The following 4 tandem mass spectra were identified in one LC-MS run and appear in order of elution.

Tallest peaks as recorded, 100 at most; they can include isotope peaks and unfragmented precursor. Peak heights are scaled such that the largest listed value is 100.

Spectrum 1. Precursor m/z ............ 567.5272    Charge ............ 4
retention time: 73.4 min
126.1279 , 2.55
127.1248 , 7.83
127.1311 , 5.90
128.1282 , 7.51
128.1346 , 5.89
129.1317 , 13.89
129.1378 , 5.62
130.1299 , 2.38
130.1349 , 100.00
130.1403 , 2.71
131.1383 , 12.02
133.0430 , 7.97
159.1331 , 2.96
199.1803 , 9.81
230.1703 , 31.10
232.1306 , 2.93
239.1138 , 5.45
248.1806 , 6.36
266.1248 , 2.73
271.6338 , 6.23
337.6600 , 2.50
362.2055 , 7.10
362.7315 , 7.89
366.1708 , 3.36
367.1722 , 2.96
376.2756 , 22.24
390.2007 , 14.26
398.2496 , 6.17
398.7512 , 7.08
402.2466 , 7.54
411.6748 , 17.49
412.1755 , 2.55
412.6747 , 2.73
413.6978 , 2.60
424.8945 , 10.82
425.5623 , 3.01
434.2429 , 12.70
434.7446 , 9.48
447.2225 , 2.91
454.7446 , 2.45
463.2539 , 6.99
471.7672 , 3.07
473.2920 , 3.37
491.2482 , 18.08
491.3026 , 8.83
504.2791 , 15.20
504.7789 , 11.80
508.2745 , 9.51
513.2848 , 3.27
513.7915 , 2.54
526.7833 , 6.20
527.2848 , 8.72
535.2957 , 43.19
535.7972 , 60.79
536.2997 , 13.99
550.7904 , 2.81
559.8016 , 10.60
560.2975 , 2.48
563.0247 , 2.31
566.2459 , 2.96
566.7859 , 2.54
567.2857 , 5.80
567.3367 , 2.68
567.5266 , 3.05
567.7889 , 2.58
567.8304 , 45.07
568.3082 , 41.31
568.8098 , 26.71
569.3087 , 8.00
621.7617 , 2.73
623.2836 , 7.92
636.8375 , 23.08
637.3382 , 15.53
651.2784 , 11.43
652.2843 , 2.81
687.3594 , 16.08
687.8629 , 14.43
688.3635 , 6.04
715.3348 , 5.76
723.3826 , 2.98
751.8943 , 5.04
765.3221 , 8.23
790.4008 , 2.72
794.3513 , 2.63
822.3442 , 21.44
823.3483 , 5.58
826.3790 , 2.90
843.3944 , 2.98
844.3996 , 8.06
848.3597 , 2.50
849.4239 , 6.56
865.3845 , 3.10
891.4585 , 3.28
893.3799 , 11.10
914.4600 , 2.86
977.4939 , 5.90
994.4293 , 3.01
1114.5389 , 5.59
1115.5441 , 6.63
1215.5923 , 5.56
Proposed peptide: (+229.16)-C(+57.02)TC(+57.02)NGATHQVTC(+57.02)RDK(+229.16) as its M+1 isotope (confidence 99%)
Annotated peaks: reporter (130.1349), intact tag (230.1703), y(8)²⁺ (636.8375), y(1) (376.2756), b(5) (822.3442), b(2) (491.2482), y(9)²⁺ (687.3594), y(8)²⁺+i (637.3382), y(6)²⁺ (504.2791), y(9)²⁺+i (687.8629), b(1) (390.2007), reporter (129.1317), reporter (131.1383), y(6)²⁺+i (504.7789), b(3) (651.2784), b(6) (893.3799), y(8)³⁺ (424.8945), y(2) (491.3026), b(4) (765.3221), imm(C(cam)) (133.0430), a(3) (623.2836), reporter (127.1248), reporter (128.1282), a(1) (362.2055), a(2) (463.2539), y(9)²⁺+2i (688.3635), reporter (127.1311), reporter (128.1346), reporter (129.1378), b(5)+i (823.3483), y(2)-H2O (473.2920), y(5)-NH3 (891.4585), a(6) (865.3845), b(7) (994.4293), int THQ (367.1722), b(3)+i (652.2843), b(9)-NH3²⁺ (621.7617), y(4)-NH3 (790.4008), reporter (130.1403), a(5) (794.3513), reporter (126.1279), y(5)²⁺ (454.7446), reporter (130.1299), precursor-NH3⁴⁺ (563.0247)

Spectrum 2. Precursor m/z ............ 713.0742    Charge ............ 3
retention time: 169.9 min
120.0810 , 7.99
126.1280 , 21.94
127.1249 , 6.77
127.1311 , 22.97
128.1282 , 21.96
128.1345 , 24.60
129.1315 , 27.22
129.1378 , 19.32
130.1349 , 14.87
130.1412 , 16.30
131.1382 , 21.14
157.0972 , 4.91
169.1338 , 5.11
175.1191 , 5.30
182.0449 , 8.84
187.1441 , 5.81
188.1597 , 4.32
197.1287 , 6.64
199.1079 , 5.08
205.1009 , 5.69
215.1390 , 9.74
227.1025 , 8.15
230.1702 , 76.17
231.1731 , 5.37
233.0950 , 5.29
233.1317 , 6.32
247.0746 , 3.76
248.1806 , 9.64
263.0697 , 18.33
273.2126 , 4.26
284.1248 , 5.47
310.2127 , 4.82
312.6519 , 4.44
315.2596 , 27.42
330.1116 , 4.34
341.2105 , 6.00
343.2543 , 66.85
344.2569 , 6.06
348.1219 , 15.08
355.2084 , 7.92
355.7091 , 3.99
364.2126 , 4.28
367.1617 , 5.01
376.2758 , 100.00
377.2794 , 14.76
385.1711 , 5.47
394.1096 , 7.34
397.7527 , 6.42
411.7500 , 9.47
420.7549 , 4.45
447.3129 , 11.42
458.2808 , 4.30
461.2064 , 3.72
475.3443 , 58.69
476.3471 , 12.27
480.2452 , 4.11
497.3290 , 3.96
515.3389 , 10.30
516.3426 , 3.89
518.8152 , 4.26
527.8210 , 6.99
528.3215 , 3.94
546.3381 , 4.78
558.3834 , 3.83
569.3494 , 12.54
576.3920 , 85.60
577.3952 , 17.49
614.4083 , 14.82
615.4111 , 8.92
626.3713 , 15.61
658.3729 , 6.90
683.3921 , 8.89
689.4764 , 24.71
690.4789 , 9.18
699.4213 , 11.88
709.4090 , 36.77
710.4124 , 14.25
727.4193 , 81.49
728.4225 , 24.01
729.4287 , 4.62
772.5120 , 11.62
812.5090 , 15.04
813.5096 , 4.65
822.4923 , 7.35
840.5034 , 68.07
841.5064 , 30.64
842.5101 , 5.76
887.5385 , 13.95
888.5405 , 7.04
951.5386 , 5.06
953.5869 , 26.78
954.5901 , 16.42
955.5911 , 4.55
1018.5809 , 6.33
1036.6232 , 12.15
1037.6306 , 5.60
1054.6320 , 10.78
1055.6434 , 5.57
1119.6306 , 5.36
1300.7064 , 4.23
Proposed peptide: (+229.16)-IPEGTILTMDM(+15.99)LTVK(+229.16) as its M+1 isotope (confidence 99%)
Annotated peaks: y(1) (376.2758), y(3) (576.3920), b(5) (727.4193), intact tag (230.1702), b(6) (840.5034), b(1) (343.2543), y(2) (475.3443), b(5)-H2O (709.4090), b(6)+i (841.5064), a(1) (315.2596), reporter (129.1315), b(7) (953.5869), y(4) (689.4764), reporter (128.1345), b(5)+i (728.4225), reporter (127.1311), reporter (128.1282), reporter (126.1280), reporter (131.1382), reporter (129.1378), int DM(+15.99) (263.0697), y(3)+i (577.3952), b(7)+i (954.5901), reporter (130.1412), b(4) (626.3713), int TMD (348.1219), a(6) (812.5090), reporter (130.1349), y(1)+i (377.2794), b(5)-H2O+i (710.4124), y(6)-CH4SO (887.5385), b(3) (569.3494), y(2)+i (476.3471), b(8)-H2O (1036.6232), a(5) (699.4213), y(5)-CH4SO (772.5120), b(8) (1054.6320), int TI (215.1390), y(4)+i (690.4789), int PE (227.1025), b(6)-H2O (822.4923), int MDM(+15.99) (394.1096), y(6)-CH4SO+i (888.5405), reporter (127.1249), int TI-H2O (197.1287), y(7)-CH4SO (1018.5809), b(1)+i (344.2569), int TI-CO (187.1441), b(6)+2i (842.5101), int TM-CO (205.1009), b(8)-H2O+i (1037.6306), b(8)+i (1055.6434), int PEG (284.1248), int PEGT (385.1711), intact tag+i (231.1731), y(8)-CH4SO (1119.6306), int TM (233.0950), int PE-CO (199.1079), y(6) (951.5386), a(6)+i (813.5096), b(5)+2i (729.4287), b(7)+2i (955.5911), int TMD-H2O (330.1116), b(10) (1300.7064), y(3)-H2O (558.3834), int MD (247.0746), int LTMD (461.2064)

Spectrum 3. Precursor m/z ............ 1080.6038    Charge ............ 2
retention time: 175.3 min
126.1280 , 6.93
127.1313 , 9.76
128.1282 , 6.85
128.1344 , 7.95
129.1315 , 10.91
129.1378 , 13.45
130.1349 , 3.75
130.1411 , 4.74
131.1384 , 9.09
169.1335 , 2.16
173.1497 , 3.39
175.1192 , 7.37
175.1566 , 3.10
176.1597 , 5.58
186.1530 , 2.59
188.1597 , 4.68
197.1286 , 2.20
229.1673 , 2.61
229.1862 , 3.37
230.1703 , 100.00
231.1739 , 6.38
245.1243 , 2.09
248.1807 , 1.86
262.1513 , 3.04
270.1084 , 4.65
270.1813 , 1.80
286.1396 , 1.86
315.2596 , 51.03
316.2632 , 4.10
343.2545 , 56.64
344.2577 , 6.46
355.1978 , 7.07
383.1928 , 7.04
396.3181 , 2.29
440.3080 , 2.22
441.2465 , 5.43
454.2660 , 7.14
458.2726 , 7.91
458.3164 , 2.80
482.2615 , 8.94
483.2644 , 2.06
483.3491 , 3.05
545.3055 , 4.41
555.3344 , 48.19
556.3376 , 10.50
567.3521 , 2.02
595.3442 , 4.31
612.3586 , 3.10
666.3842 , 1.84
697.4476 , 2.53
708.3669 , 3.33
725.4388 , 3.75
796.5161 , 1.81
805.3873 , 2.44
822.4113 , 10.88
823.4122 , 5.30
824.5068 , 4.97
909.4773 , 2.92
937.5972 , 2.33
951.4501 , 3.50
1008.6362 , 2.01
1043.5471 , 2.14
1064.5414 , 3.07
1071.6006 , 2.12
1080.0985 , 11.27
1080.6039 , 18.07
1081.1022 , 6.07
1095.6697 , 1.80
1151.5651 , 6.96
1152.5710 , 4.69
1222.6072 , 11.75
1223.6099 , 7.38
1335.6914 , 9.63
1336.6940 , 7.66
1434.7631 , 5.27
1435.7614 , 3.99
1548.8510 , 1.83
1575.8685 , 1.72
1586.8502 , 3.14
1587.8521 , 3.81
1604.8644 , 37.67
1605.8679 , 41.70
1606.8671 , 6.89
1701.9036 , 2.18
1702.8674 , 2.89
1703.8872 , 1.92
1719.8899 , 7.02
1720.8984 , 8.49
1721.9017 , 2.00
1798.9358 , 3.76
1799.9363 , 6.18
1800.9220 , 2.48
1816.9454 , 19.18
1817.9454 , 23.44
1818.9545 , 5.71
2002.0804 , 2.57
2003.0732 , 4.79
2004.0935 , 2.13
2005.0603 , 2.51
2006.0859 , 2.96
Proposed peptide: (+229.16)-LPN(+0.98)GLVIASLENYSPVSR as its M+1 isotope (confidence 90%)
Annotated peaks: intact tag (230.1703), b(1) (343.2545), a(1) (315.2596), b(3) (555.3344), y(15)+i (1605.8679), y(15) (1604.8644), y(17)+i (1817.9454), y(17) (1816.9454), precursor²⁺+i (1080.6039), reporter (129.1378), y(11) (1222.6072), precursor²⁺ (1080.0985), reporter (129.1315), y(7) (822.4113), b(3)+i (556.3376), reporter (127.1313), y(12) (1335.6914), reporter (131.1384), int PN(+0.98)GLV (482.2615), y(16)+i (1720.8984), reporter (128.1344), y(4) (458.2726), y(12)+i (1336.6940), y(11)+i (1223.6099), y(1) (175.1192), int PN(+0.98)GL (383.1928), y(16) (1719.8899), y(10) (1151.5651), reporter (126.1280), y(15)+2i (1606.8671), reporter (128.1282), b(1)+i (344.2577), intact tag+i (231.1739), y(17)-NH3 (1799.9363), precursor²⁺+2i (1081.1022), y(17)+2i (1818.9545), y(4)-NH3 (441.2465), y(7)+i (823.4122), y(13) (1434.7631), b(6) (824.5068), reporter (130.1411), y(10)+i (1152.5710), int PN(+0.98)G (270.1084), y(5) (545.3055), int PN(+0.98)GLVI (595.3442), a(1)+i (316.2632), y(13)+i (1435.7614), y(15)-NH3 (1587.8521), y(17)-H2O (1798.9358), b(5) (725.4388), reporter (130.1349), y(8) (951.4501), y(6) (708.3669), y(15)-H2O (1586.8502), b(4) (612.3586), y(9) (1064.5414), y(2) (262.1513), y(16)-NH3 (1702.8674), a(5) (697.4476), y(7)-NH3 (805.3873), b(7) (937.5972), b(2) (440.3080), int PV (197.1286), int PV-CO (169.1335), y(2)-NH3 (245.1243), int PN(+0.98)GLV+i (483.2644), b(8) (1008.6362), y(16)+2i (1721.9017), int N(+0.98)GL (286.1396), a(6) (796.5161), b(9) (1095.6697), int GLV (270.1813)

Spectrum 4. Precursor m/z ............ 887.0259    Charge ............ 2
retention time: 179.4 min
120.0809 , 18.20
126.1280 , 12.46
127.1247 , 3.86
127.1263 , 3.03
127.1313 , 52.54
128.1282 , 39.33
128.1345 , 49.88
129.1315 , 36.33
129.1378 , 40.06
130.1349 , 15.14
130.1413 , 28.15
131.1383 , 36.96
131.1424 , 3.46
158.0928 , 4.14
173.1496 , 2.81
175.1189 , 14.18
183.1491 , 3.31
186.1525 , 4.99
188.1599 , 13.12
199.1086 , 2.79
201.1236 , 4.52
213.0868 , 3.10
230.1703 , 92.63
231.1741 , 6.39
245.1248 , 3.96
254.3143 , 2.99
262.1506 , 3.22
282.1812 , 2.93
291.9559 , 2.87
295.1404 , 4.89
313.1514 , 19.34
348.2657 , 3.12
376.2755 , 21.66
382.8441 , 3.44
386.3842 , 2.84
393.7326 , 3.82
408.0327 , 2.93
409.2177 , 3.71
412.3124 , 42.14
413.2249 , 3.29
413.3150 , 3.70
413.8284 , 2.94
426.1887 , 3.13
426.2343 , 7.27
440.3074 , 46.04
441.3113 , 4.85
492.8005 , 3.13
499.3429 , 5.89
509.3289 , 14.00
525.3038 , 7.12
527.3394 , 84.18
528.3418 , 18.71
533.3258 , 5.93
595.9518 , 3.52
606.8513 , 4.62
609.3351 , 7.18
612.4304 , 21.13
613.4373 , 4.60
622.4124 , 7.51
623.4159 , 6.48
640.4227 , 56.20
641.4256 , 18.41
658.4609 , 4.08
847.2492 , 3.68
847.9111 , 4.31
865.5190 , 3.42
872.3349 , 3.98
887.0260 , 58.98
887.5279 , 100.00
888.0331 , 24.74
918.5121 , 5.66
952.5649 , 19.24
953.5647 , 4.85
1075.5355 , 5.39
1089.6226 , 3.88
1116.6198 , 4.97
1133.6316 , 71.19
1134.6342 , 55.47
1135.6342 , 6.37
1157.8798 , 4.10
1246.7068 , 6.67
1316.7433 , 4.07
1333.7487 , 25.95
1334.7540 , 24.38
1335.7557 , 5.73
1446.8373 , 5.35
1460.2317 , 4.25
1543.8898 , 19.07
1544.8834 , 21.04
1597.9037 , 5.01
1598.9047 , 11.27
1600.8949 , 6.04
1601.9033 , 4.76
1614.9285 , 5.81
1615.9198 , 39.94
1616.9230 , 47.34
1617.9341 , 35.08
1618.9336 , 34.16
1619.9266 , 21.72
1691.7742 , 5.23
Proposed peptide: (+229.16)-PISIPTNLVSLFSR (confidence 99%)
Annotated peaks: precursor²⁺+i (887.5279), intact tag (230.1703), b(3) (527.3394), y(10) (1133.6316), precursor²⁺ (887.0260), b(4) (640.4227), y(10)+i (1134.6342), reporter (127.1313), reporter (128.1345), b(2) (440.3074), a(2) (412.3124), reporter (129.1378), reporter (128.1282), reporter (131.1383), reporter (129.1315), reporter (130.1413), y(12) (1333.7487), precursor²⁺+2i (888.0331), y(12)+i (1334.7540), a(4) (612.4304), int PTN (313.1514), b(7) (952.5649), b(3)+i (528.3418), b(4)+i (641.4256), imm(F) (120.0809), reporter (130.1349), y(1) (175.1189), b(3)-H2O (509.3289), reporter (126.1280), b(4)-H2O (622.4124), int IPTN (426.2343), y(5) (609.3351), int PTNLV (525.3038), y(11) (1246.7068), intact tag+i (231.1741), y(10)+2i (1135.6342), a(3) (499.3429), y(12)+2i (1335.7557), y(8)-NH3 (918.5121), y(13) (1446.8373), int PTN-H2O (295.1404), b(2)+i (441.3113), b(7)+i (953.5647), a(4)+i (613.4373), int IS (201.1236), y(1)-NH3 (158.0928), y(2)-NH3 (245.1248), reporter (127.1247), y(3) (409.2177), a(2)+i (413.3150), reporter (131.1424), y(2) (262.1506), reporter (127.1263), int PT (199.1086)

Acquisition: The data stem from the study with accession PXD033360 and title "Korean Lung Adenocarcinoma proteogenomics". Taxon: Homo sapiens. Experimental condition: material: lung tissue; clinical group: never-smoker lung adenocarcinoma without EGFR or ALK alteration; extract: tryptic peptides, high-pH reversed-phase fraction, global proteome; fraction: 9. Protease: trypsin. Instrument: Q Exactive; fragmentation: HCD.